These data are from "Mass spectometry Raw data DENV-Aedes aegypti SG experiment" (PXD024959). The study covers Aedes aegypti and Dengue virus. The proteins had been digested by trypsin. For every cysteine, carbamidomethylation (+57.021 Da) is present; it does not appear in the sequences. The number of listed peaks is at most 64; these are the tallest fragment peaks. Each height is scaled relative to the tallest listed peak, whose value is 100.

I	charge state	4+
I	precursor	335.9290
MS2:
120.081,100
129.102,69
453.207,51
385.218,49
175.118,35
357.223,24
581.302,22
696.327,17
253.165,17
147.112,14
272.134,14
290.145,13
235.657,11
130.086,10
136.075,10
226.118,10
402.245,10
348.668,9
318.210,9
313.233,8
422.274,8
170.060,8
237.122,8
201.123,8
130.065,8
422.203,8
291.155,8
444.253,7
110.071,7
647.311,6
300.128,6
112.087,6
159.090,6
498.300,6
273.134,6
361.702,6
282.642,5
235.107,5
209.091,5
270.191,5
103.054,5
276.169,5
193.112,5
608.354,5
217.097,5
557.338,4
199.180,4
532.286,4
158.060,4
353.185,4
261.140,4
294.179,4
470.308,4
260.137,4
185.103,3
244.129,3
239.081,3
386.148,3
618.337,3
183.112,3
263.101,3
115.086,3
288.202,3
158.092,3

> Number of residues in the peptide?
Its length is 10 residues.

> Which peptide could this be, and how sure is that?
1. IRDIFDKYDR (99%)

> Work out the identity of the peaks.
* 120.08 = F immonium
* 453.21 = y3
* 385.22 = b3
* 175.12 = y1
* 357.22 = a3
* 581.30 = y4
* 696.33 = y5
* 253.17 = b2-NH3
* 272.13 = y2-H2O
* 290.15 = y2
* 136.08 = Y immonium
* 348.67 = y5++
* 422.20 = y6++
* 291.16 = y4++
* 112.09 = R-NH3 immonium
* 498.30 = b4
* 282.64 = y4-NH3++
* 235.11 = int(FD-CO)
* 270.19 = b2
* 193.11 = b3++
* 532.29 = int(RDIF)
* 470.31 = a4
* 244.13 = int(DK)
* 263.10 = int(FD)
* 158.09 = y1-NH3

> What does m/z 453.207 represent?
m/z 453.207 corresponds to y3, i.e. the last 3 residues (YDR), charge 1+.

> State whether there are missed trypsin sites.
The sequence shows 2: after R2 and K7.

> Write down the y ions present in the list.
y1, y2, y3, y4, y5 and y6.